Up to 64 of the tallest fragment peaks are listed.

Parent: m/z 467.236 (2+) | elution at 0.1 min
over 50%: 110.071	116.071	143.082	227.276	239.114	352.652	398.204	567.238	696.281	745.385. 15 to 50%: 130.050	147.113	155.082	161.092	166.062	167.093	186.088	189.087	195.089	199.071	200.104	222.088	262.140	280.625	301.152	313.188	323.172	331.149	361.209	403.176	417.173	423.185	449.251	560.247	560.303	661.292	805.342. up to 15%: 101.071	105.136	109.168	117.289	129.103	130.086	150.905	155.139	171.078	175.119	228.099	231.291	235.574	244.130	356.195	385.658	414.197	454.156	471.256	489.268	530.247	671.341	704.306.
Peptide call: STGQAQVDK - 99%
Formula: C37H64N12O16 | Cleavages seen: 6 of 8 | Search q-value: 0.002 | Termini: one end was not made by the enzyme | Stretches of unproven order: S1-T2, G3-Q4
Fragment assignments:
- 101.071: imm(Q)
- 129.103: y1-H2O
- 130.086: y1-NH3
- 147.113: y1
- 161.092: a2
- 171.078: b2-H2O
- 189.087: b2
- 228.099: b3-H2O
- 244.130: y2-H2O
- 262.140: y2
- 361.209: y3
- 414.197: AQVD internal
- 471.256: y4-H2O
- 489.268: y4
- 560.303: y5
- 671.341: y6-NH3
- 745.385: y7

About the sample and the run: Enzyme used for proteolysis: trypsin. These are HCD spectra.